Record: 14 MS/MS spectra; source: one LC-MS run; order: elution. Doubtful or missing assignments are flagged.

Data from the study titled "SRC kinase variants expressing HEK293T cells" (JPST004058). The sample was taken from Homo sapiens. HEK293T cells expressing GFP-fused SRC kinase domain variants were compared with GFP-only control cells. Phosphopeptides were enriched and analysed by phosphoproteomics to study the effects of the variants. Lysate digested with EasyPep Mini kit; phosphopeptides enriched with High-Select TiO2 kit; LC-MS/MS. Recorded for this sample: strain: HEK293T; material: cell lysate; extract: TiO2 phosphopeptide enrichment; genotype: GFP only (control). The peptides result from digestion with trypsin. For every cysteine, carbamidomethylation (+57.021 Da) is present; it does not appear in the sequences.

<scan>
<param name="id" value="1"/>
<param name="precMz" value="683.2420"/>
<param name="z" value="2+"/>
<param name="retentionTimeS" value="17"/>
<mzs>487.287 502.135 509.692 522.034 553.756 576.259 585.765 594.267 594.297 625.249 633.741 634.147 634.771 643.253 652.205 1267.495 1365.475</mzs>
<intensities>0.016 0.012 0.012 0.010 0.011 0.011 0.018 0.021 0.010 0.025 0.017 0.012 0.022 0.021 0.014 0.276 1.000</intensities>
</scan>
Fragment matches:
652.205,b6-H3PO4
1365.475,precursor
Possible identities:
1) RGS[Phospho]SS[Phospho]DEEGGPK, 20%
2) RGSS[Phospho]S[Phospho]DEEGGPK, 20%
3) RGS[Phospho]S[Phospho]SDEEGGPK, 15%
The fragments leave the site open.

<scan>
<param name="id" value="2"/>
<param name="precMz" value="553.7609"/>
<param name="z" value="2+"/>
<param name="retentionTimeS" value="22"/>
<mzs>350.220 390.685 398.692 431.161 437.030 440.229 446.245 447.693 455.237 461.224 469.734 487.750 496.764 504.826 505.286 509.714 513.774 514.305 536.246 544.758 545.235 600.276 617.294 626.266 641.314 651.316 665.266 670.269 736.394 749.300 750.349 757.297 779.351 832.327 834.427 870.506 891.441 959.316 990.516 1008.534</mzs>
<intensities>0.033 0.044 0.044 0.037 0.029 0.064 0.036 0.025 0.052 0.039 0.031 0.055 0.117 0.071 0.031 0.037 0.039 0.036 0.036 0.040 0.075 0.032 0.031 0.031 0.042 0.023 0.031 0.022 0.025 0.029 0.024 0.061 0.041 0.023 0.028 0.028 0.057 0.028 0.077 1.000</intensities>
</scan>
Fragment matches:
446.245,y3
670.269,y5
757.297,y6
350.220,b3
398.692,y7-H3PO4++
455.237,y8-H3PO4++
834.427,b8-H3PO4
544.758,precursor-H2O++
545.235,precursor-NH3++
Possible identities:
1) VLHSGS[Phospho]RDR, 85%
2) VLHS[Phospho]GSRDR, 15%
The fragments leave the site open.
Chemical formula: C41H72N17O17P
Theoretical neutral mass: 1105.5030 Da
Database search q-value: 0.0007

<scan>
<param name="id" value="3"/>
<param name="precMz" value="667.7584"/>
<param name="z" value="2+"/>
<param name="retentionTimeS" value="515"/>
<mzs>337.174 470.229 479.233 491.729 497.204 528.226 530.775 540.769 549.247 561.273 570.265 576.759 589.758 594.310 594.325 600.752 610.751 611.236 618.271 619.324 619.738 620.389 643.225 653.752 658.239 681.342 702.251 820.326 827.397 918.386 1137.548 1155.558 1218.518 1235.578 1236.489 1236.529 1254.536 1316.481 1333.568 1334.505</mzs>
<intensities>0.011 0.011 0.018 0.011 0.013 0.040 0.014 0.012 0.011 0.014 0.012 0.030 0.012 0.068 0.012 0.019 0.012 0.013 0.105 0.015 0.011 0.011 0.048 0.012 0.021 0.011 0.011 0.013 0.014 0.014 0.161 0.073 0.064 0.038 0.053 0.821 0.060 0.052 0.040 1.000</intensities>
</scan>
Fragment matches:
594.310,y5
681.342,y6
497.204,y8-H3PO4++
643.225,b5-H3PO4
1334.505,precursor
Possible identities:
1) SRS[Phospho]Y[Phospho]SPAHNR, 35%
2) S[Phospho]RSY[Phospho]SPAHNR, 20%
3) S[Phospho]RS[Phospho]YSPAHNR, 15%
4) SRSY[Phospho]S[Phospho]PAHNR, 10%
The fragments leave the site open.

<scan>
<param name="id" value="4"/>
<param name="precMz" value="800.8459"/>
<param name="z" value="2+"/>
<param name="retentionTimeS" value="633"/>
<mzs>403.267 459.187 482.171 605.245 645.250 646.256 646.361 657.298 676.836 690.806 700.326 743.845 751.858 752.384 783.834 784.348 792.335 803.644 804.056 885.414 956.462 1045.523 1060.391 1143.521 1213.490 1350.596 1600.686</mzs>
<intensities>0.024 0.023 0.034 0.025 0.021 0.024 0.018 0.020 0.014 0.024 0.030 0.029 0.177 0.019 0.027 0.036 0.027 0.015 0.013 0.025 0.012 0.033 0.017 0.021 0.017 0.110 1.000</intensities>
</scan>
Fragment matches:
403.267,y3
657.298,y5
885.414,y7
956.462,y8
459.187,b4
645.250,b6
690.806,y12-H2O++
751.858,precursor-H3PO4++
792.335,precursor-NH3++
1600.686,precursor
Possible identities:
1) SDQQGEALDS[Phospho]SQKK, 45%
2) SDQQGEALDSS[Phospho]QKK, 40%
The fragments leave the site open.

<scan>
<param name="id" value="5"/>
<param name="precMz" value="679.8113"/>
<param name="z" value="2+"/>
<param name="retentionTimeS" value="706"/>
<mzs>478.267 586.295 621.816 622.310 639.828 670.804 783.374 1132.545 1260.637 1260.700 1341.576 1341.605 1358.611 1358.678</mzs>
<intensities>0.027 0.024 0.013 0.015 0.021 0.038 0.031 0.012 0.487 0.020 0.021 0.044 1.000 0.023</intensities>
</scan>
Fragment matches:
478.267,y4
586.295,b5
1132.545,y10-H3PO4
783.374,b7-H3PO4
670.804,precursor-H2O++
1358.611,precursor
Possible identities:
1) KADRDQS[Phospho]PFSK, 90%
Chemical formula: C54H88N17O22P
Theoretical neutral mass: 1357.6027 Da

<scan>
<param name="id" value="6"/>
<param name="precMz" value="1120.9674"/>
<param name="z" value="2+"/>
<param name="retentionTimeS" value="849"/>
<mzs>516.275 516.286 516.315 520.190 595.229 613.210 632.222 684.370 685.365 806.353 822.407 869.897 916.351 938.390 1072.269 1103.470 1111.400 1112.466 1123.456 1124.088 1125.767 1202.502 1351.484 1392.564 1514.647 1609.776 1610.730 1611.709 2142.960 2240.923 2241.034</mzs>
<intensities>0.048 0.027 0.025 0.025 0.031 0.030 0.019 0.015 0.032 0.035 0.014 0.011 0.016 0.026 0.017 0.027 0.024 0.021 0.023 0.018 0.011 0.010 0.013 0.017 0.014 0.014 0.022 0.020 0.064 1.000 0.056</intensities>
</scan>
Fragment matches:
516.275,y5
684.370,y7
938.390,y9
1610.730,y16
869.897,y17++
916.351,b8
613.210,b5-H2O
1112.466,precursor-NH3++
2240.923,precursor
Possible identities:
1) EEEDQPSTSATQSS[Phospho]PAPGQSK, 65%
2) EEEDQPSTSATQS[Phospho]SPAPGQSK, 20%
The fragments leave the site open.

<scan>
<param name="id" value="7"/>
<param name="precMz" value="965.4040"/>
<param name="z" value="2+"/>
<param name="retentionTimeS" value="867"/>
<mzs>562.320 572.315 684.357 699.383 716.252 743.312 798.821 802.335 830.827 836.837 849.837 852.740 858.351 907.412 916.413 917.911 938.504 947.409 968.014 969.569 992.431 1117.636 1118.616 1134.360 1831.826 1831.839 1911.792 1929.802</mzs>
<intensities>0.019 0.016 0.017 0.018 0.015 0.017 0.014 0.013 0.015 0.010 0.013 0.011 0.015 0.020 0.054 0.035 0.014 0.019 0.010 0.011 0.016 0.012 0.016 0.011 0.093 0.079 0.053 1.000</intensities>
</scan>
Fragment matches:
562.320,y5
699.383,y6
858.351,y16++
1134.360,b11
849.837,y16-NH3++
916.413,precursor-H3PO4++
1929.802,precursor
Possible identities:
1) DVDDGSGSPHS[Phospho]PHQLSSK, 35%
2) DVDDGSGS[Phospho]PHSPHQLSSK, 25%
The fragments leave the site open.

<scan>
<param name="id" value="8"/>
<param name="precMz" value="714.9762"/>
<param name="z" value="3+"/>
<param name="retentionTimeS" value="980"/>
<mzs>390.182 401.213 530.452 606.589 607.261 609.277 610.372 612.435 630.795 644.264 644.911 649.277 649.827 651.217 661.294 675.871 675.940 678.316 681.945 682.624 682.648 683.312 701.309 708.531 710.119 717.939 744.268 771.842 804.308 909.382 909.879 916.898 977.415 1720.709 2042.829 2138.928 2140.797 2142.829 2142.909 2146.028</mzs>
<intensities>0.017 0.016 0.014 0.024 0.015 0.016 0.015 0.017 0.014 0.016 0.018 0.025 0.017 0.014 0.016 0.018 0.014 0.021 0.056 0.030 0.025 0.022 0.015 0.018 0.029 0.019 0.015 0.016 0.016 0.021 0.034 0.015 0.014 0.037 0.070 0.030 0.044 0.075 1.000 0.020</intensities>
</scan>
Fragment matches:
401.213,y3
1720.709,y17
909.382,y18++
606.589,y18+++
701.309,y7-H3PO4
2142.909,precursor
909.879,y18++ iso1
Possible identities:
1) VPEPPSSHSQGSGPSSGS[Phospho]PER, 35%
2) VPEPPSSHSQGSGPSS[Phospho]GSPER, 10%
3) VPEPPSSHSQGSGPS[Phospho]SGSPER, 10%
The fragments leave the site open.

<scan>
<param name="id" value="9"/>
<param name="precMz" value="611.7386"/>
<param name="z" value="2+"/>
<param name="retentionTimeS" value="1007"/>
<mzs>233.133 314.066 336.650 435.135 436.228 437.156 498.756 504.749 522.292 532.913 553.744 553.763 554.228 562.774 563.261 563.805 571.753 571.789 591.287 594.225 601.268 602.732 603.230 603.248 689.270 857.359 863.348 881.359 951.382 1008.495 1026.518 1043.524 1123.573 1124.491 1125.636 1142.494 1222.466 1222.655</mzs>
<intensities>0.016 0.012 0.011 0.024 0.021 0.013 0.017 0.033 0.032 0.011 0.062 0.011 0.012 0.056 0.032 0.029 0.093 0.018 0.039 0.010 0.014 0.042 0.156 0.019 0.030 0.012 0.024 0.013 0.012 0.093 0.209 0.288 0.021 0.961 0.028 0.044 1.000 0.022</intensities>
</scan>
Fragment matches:
689.270,y5
435.135,b3
591.287,y5-H3PO4
857.359,y7-H3PO4
436.228,b4-H3PO4
863.348,b7-H3PO4
602.732,precursor-H2O++
603.230,precursor-NH3++
1222.466,precursor
Possible identities:
1) [Gln->pyro-Glu]-QRS[Phospho]VS[Phospho]PYSR, 70%
2) [Gln->pyro-Glu]-QRS[Phospho]VSPYS[Phospho]R, 15%
The fragments leave the site open.

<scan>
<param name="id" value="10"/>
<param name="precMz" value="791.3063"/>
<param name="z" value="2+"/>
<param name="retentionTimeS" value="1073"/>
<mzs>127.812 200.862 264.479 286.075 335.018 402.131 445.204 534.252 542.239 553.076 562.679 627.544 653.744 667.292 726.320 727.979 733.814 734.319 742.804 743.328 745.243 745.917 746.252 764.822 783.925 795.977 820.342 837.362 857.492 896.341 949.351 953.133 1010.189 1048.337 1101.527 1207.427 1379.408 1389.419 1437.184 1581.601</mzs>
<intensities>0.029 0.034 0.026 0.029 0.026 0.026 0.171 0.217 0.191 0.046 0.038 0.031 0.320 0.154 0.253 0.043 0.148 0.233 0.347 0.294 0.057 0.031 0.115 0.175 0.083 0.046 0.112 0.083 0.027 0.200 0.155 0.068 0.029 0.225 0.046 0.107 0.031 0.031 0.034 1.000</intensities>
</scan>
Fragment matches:
534.252,y5
837.362,y8
745.243,b6
1048.337,b9
820.342,y8-NH3
445.204,b4-H3PO4
1581.601,precursor
Possible identities:
1) EFVS[Phospho]SDESSSGENK, 45%
2) EFVSS[Phospho]DESSSGENK, 15%
The fragments leave the site open.

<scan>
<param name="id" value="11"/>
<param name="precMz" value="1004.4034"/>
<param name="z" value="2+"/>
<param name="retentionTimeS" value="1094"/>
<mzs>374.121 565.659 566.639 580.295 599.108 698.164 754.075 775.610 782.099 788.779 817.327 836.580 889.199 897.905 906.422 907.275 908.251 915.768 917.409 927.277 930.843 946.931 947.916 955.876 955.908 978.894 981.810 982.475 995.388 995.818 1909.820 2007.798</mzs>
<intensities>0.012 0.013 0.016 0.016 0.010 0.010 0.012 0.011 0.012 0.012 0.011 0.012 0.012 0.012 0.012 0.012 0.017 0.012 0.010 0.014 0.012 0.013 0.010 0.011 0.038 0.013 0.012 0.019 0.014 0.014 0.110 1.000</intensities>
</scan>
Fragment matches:
917.409,b9
995.388,precursor-H2O++
2007.798,precursor
Possible identities:
1) SRPTSEGSDIES[Phospho]T[Phospho]EPQK, 10%
2) S[Phospho]RPTSEGSDIEST[Phospho]EPQK, 10%
3) S[Phospho]RPTSEGSDIES[Phospho]TEPQK, 10%
4) S[Phospho]RPTSEGS[Phospho]DIESTEPQK, 5%
The fragments leave the site open.

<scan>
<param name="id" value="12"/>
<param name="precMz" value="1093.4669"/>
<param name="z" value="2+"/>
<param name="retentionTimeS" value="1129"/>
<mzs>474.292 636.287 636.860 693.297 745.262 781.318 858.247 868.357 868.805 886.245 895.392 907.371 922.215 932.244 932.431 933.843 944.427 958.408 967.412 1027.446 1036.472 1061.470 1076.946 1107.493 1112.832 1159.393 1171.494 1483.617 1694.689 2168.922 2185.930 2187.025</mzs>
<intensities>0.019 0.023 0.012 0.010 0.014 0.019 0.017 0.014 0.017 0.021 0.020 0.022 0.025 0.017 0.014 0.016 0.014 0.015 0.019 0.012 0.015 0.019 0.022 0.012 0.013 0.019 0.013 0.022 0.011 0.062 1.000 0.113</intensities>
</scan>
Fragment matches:
636.287,y6
693.297,y7
1483.617,y15
932.431,b9
1061.470,b10
1694.689,y17-H2O
944.427,y20-H3PO4++
2185.930,precursor
Possible identities:
1) LSVSSNDTQESGNSSGPS[Phospho]PGAK, 90%
Chemical formula: C83H137N26O41P
Theoretical neutral mass: 2184.9172 Da
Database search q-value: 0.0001

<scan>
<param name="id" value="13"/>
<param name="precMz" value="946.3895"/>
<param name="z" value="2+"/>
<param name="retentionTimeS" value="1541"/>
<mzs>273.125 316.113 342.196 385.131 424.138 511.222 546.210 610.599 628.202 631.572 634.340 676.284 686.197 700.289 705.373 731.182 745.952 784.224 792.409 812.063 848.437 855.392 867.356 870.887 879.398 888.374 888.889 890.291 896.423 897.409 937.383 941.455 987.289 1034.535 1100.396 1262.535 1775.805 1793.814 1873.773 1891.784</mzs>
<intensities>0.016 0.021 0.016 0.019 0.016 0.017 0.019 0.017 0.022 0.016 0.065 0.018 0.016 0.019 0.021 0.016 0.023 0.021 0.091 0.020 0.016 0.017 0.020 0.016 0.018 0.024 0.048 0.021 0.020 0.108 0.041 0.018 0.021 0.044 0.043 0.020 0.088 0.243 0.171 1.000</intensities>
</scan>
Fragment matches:
634.340,y6
705.373,y7
792.409,y8
1034.535,y10
867.356,y16++
273.125,b3
987.289,b9
1100.396,b10
897.409,precursor-H3PO4++
937.383,precursor-H2O++
1891.784,precursor
Possible identities:
1) GTNSS[Phospho]DSEELSAGESITK, 30%
2) GTNSSDS[Phospho]EELSAGESITK, 30%
3) GTNS[Phospho]SDSEELSAGESITK, 25%
The fragments leave the site open.

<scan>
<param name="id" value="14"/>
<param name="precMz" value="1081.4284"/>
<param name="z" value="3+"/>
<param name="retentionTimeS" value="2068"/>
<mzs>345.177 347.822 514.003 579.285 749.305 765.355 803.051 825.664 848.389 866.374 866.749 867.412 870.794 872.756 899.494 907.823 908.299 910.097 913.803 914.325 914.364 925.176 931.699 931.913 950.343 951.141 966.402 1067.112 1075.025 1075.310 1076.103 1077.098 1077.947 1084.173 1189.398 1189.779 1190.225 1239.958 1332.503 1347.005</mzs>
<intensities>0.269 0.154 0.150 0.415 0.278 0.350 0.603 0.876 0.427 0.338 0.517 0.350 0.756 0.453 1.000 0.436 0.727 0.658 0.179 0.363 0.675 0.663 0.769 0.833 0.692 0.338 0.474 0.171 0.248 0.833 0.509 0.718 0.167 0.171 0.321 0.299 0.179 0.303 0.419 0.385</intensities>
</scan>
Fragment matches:
966.402,y9
1332.503,y22++
345.177,b4
579.285,b6
765.355,b7
848.389,b8-H2O
Possible identities:
1) STGVSFWTQDS[Phospho]DENEQEQQSDTEEGSNK, 40%
2) STGVSFWTQDSDENEQEQQS[Phospho]DTEEGSNK, 10%
3) STGVSFWT[Phospho]QDSDENEQEQQSDTEEGSNK, 5%
The fragments leave the site open.